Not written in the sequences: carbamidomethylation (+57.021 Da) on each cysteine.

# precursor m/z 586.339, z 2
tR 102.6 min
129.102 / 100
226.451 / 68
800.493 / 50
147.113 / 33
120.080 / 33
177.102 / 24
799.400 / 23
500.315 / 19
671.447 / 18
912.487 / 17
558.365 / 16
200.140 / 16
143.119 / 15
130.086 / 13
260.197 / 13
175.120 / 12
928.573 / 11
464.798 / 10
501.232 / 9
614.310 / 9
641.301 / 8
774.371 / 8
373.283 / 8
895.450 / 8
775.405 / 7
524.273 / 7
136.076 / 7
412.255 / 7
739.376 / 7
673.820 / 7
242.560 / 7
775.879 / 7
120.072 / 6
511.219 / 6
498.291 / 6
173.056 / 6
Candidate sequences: {"GDAKELANILK": "near certain"}
Modifications: none | Molecular formula: C51H90N14O17 | Monoisotopic mass: 1170.6608 Da | Explained intensity: 62% | Bonds covered: 8 of 10 | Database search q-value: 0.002 | Protein match: Transforming growth factor-beta-induced protein ig-h3 (TGFBI, Q15582) | Position in protein: 560-570 | Measured neutral mass: 1170.663 Da | Specificity: one end was not made by the enzyme | Order taken from the database: G1-D2, A7-N8
Interpreted peaks:
mz,ion
147.113,y1
260.197,y2
373.283,y3
558.365,y5
671.447,y6
800.493,y7
928.573,y8
464.798,y8++
500.315,y9++
173.056,b2
501.232,b5
614.310,b6
799.400,b8
912.487,b9
129.102,y1-H2O
130.086,y1-NH3
895.450,b9-NH3
200.140,int(AK)
412.255,int(LANI)

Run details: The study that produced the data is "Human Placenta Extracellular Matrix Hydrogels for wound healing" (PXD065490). Species: Homo sapiens. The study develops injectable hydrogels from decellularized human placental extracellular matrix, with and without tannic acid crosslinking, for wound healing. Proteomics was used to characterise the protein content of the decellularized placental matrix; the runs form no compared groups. Sample conditions: material: decellularized placental extracellular matrix. enzyme=trypsin. Data acquired on Orbitrap Exploris 480.